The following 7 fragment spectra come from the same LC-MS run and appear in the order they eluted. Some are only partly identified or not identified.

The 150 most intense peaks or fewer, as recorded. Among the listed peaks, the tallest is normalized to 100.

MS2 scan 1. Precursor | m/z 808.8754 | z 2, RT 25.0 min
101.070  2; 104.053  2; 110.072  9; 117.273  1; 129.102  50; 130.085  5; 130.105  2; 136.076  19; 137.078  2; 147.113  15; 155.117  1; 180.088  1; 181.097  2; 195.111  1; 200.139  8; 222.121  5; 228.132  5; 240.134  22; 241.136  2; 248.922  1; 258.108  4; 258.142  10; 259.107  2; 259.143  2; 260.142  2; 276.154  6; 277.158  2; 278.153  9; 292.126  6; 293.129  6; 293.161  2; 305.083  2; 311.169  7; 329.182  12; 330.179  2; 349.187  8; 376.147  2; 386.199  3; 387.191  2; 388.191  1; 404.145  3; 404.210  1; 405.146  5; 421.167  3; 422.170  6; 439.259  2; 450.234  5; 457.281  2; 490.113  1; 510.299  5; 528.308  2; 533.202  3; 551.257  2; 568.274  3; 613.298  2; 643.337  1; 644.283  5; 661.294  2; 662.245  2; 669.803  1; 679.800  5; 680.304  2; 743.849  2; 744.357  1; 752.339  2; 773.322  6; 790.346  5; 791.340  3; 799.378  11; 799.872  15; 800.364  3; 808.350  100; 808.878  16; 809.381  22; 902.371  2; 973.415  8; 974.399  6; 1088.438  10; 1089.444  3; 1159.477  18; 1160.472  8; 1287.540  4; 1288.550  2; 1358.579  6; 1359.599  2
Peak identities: y1 +K = 147.113, y2 +M = 278.153, y3 +A = 349.187, y4 +T = 450.234, y5 +Y = 613.298, y6 +C[Carbamidomethyl] = 773.322, y7 +E = 902.371, y8 +A = 973.415, y9 +D = 1088.438, y10 +A = 1159.477, y11 +K = 1287.540, y11^2+ = 644.283, y12 +A = 1358.579, y12^2+ = 679.800, y13^2+ +K = 743.849, b2 +EK = 258.142, b3 +A = 329.182, b4 +K = 457.281, b5 +A = 528.308, b6 +D = 643.337, b12^2+ = 669.803, y1-H2O = 129.102, y1-NH3 = 130.085, y2-H2O = 260.142, b2-H2O = 240.134, b3-H2O = 311.169, b4-H2O = 439.259, b5-H2O = 510.299, b12-NH3^2+ = 661.294, parent-H2O^2+ = 799.378, parent-NH3^2+ = 799.872, internal KA = 200.139, internal ADA = 258.108, internal AKAD = 386.199, M immonium = 104.053, Y immonium = 136.076, y1-H2O M+1 = 130.105, Y immonium M+1 = 137.078, b2-H2O M+1 = 241.136, b2 M+1 = 259.143, y12^2+ M+1 = 680.304, y13^2+ M+1 = 744.357, y9 M+1 = 1089.444, y10 M+1 = 1160.472, y11 M+1 = 1288.550
Peptide call: EKAKADAEC[Carbamidomethyl]YTAMK as its M+1 isotope 99%
Stretches of unproven order: none

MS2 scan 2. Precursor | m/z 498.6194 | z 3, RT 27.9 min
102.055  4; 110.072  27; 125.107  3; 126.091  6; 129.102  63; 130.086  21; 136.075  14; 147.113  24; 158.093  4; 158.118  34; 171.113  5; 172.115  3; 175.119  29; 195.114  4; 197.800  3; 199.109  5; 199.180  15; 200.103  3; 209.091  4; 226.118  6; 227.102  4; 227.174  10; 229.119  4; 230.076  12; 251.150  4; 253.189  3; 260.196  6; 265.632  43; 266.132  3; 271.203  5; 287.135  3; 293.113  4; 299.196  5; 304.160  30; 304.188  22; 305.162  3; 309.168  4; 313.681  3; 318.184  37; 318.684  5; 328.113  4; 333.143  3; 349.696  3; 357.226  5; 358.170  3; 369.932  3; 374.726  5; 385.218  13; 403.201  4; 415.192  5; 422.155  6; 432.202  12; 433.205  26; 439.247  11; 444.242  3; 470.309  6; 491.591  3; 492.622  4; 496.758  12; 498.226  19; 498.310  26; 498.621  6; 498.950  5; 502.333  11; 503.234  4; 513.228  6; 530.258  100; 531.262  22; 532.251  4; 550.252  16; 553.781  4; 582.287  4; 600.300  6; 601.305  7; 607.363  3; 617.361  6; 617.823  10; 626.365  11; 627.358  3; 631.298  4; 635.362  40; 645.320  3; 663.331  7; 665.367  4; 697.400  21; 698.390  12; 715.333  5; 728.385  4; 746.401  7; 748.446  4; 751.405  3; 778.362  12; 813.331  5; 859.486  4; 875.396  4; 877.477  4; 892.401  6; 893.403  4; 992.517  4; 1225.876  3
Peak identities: y1 +K = 147.113, y2 +L = 260.196, y4 +NK = 502.333, y5 +N[Deamidated] = 617.361, y6 +E = 746.401, y7 +L = 859.486, b3 +VRE = 385.218, b5 +IH = 635.362, b5^2+ = 318.184, b6 +L = 748.446, b6^2+ = 374.726, b7 +E = 877.477, b7^2+ = 439.247, b8 +N[Deamidated] = 992.517, b8^2+ = 496.758, b9^2+ +N = 553.781, b10^2+ +K = 617.823, y1-H2O = 129.102, y1-NH3 = 130.086, y6-H2O = 728.385, b11-H2O^2+ = 665.367, a3 = 357.226, a5 = 607.363, parent^3+ = 498.621, internal N[Deamidated]NK = 358.170, E immonium = 102.055, H immonium = 110.072, b5^2+ M+1 = 318.684
Peptide call: VREIHLEN[Deamidated]NKLK 98%
Stretches of unproven order: V1-E3, I4-H5

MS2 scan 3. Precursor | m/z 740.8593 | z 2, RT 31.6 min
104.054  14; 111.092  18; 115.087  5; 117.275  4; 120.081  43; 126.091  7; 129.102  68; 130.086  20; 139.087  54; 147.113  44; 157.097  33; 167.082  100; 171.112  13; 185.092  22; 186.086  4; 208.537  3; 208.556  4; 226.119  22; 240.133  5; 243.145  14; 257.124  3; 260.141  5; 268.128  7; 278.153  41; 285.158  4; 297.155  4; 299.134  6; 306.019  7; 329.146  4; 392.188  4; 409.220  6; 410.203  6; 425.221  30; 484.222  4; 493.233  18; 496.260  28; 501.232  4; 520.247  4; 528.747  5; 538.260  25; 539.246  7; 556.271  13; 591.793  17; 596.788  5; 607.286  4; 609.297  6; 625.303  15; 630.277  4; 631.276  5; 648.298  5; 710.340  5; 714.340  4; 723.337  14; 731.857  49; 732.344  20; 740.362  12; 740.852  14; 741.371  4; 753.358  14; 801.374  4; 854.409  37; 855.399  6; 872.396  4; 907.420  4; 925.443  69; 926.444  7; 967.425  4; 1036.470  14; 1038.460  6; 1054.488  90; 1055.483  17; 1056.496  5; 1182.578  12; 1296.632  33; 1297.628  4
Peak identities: y1 +K = 147.113, y2 +M = 278.153, y3 +F = 425.221, y4 +A = 496.260, y5 +E = 625.303, y6 +Q = 753.358, y7 +T = 854.409, y8 +A = 925.443, y9 +E = 1054.488, y10 +K = 1182.578, y10^2+ = 591.793, y11 +N = 1296.632, b2 +[Acetyl]-AA = 185.092, b3 +N = 299.134, b5 +KE = 556.271, b9^2+ = 493.233, b10^2+ +A = 528.747, y1-H2O = 129.102, y1-NH3 = 130.086, y2-H2O = 260.141, y5-H2O = 607.286, y8-H2O = 907.420, y9-H2O = 1036.470, b2-H2O = 167.082, b4-H2O = 409.220, b4-NH3 = 410.203, b5-H2O = 538.260, b5-NH3 = 539.246, b6-H2O = 609.297, b7-H2O = 710.340, b9-H2O^2+ = 484.222, a2 = 157.097, parent-H2O^2+ = 731.857, parent-NH3^2+ = 732.344, internal AN = 186.086, internal NK = 243.145, internal QEA = 329.146, M immonium = 104.054, F immonium = 120.081, y8 M+1 = 926.444, y9 M+1 = 1055.483, y11 M+1 = 1297.628
Peptide call: [Acetyl]-AANKEATQEAFMK 90%
Stretches of unproven order: A1-A2

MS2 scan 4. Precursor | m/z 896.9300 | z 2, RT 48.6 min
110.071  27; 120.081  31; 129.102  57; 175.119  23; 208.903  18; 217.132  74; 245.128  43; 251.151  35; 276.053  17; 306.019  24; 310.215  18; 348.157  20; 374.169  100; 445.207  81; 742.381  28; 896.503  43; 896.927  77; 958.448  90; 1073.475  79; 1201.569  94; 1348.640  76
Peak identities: y1 +R = 175.119, y6 = 742.381, y8 +SE = 958.448, y9 +D = 1073.475, y10 +K = 1201.569, y11 +F = 1348.640, b2 +PF = 245.128, b3 +E = 374.169, b4 +A = 445.207, a2 = 217.132, parent^2+ = 896.927, F immonium = 120.081
Peptide call: PFEAFKDSEGYIYAR 99%
Stretches of unproven order: P1-F2, S8-E9, G10-A14

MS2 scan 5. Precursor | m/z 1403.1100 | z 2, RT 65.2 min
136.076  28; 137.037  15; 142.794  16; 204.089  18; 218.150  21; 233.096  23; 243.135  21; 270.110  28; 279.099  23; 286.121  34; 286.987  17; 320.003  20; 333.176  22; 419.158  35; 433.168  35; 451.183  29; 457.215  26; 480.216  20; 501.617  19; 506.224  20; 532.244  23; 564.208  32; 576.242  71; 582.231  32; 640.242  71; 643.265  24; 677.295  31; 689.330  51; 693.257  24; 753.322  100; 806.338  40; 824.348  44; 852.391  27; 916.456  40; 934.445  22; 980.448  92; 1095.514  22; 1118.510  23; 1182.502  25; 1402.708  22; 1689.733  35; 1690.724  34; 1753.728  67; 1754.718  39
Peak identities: y2 +AK = 218.150, y3 +D = 333.176, y4 +M[Oxidation] = 480.216, y5 +C[Carbamidomethyl] = 640.242, y6 +L = 753.322, y7 +V = 852.391, y9 +GA = 980.448, y11 +SD = 1182.502, y16 = 1753.728, b2 +YD = 279.099, b4 +AT = 451.183, b5 +M = 582.231, b7 +IE = 824.348, y5-CH4SO = 576.242, y6-CH4SO = 689.330, y9-CH4SO = 916.456, y11-CH4SO = 1118.510, y16-CH4SO = 1689.733, b4-H2O = 433.168, b5-H2O = 564.208, b6-H2O = 677.295, b7-H2O = 806.338, internal TM = 233.096, internal IE = 243.135, internal DATM = 419.158, Y immonium = 136.076, y16-CH4SO M+1 = 1690.724, y16 M+1 = 1754.718
Peptide call: YDATMIEINPMVEDSDGAVLC[Carbamidomethyl]M[Oxidation]DAK as its M+1 isotope 85%; else YDATMIEIN[Deamidated]PMVEDSDGAVLC[Carbamidomethyl]M[Oxidation]DAK 10%
Stretches of unproven order: Y1-D2, A3-T4, I6-E7, I8-N9, P10-D14, S15-D16, G17-A18, A24-K25

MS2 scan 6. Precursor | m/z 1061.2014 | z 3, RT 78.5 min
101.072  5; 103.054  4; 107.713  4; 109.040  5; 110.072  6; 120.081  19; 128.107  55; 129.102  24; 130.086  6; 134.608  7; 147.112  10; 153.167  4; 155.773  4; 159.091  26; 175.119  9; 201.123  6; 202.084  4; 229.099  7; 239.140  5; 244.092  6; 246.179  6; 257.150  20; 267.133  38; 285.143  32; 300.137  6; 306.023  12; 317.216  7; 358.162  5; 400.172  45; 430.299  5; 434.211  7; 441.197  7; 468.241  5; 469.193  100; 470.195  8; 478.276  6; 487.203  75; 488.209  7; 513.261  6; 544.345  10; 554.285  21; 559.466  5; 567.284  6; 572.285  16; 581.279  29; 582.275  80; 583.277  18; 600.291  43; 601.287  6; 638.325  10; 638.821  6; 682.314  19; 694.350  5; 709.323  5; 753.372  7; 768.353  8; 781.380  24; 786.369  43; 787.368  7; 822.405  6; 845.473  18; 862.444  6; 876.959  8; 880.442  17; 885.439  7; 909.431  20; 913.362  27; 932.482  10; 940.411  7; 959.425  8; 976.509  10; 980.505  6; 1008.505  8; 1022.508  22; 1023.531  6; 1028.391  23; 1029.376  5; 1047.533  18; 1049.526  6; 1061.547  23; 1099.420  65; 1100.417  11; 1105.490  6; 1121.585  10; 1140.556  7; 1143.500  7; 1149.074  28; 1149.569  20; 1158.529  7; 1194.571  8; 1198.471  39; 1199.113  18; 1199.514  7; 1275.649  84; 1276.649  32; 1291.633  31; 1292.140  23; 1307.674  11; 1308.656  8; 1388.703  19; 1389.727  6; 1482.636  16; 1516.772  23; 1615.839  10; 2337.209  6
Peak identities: y1 +K = 147.112, y2 +V = 246.179, y3 +A = 317.216, y4 +L = 430.299, y5 +N = 544.345, y8 +TAE = 845.473, y9 +M = 976.509, y10 +A = 1047.533, y12 +PM = 1275.649, y12^2+ = 638.325, y13 +L = 1388.703, y14 +Q = 1516.772, y15 +V = 1615.839, y16^2+ +H = 876.959, y21^2+ = 1149.074, y23^2+ +WV = 1291.633, b2 +[Acetyl]-LE = 285.143, b3 +D = 400.172, b4 +S = 487.203, b5 +L = 600.291, b6 +W = 786.369, b7 +V = 885.439, y1-H2O = 129.102, y1-NH3 = 130.086, y11-NH3^2+ = 581.279, y17-NH3^2+ = 932.482, y21-NH3^2+ = 1140.556, b2-H2O = 267.133, b4-H2O = 469.193, b5-H2O = 582.275, b6-H2O = 768.353, a1 = 128.107, a2 = 257.150, internal SL = 201.123, internal PM = 229.099, internal DQ = 244.092, internal PMA = 300.137, internal HVQL = 478.276, Q immonium = 101.072, H immonium = 110.072, W immonium = 159.091, b4-H2O M+1 = 470.195, b4 M+1 = 488.209, b5-H2O M+1 = 583.277, y12^2+ M+1 = 638.821, b6 M+1 = 787.368, y21^2+ M+1 = 1149.569, y12 M+1 = 1276.649, y23^2+ M+1 = 1292.140
Peptide call: [Acetyl]-LEDSLWVSLTDQHVQLPMAMTAENLAVK 90%
Stretches of unproven order: L1-E2, S8-Q12, P17-M18, T21-E23

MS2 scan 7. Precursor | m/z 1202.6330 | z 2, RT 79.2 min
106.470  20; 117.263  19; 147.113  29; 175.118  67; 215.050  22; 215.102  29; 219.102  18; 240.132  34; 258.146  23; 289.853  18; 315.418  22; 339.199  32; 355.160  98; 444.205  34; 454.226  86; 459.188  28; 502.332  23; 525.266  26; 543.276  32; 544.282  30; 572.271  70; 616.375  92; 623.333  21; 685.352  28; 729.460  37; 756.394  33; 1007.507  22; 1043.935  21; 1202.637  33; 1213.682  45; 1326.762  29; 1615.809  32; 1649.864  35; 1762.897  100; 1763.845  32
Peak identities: y1 +R = 175.118, y4 +TLI = 502.332, y5 +N = 616.375, y6 +I = 729.460, y10 = 1213.682, y11 +I = 1326.762, y14 +FC[Carbamidomethyl]E = 1762.897, b2 +VD = 215.102, b6 = 543.276, b4-H2O = 355.160, b5-H2O = 454.226, b6-H2O = 525.266, a3 = 258.146
Peptide call: VDASVAVFC[Carbamidomethyl]EIQNT[Formyl]LINTLIR 35%

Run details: The sample was taken from Homo sapiens. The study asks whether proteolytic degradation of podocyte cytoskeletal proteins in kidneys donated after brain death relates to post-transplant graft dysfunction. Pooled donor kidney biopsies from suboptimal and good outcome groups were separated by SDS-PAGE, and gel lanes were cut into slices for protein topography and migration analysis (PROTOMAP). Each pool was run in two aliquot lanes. Recorded for this sample: run type: fraction series; material: kidney cortex biopsy, pooled; fraction: gel slice 15. The proteins were cleaved with trypsin. MS/MS acquired on Q Exactive HF.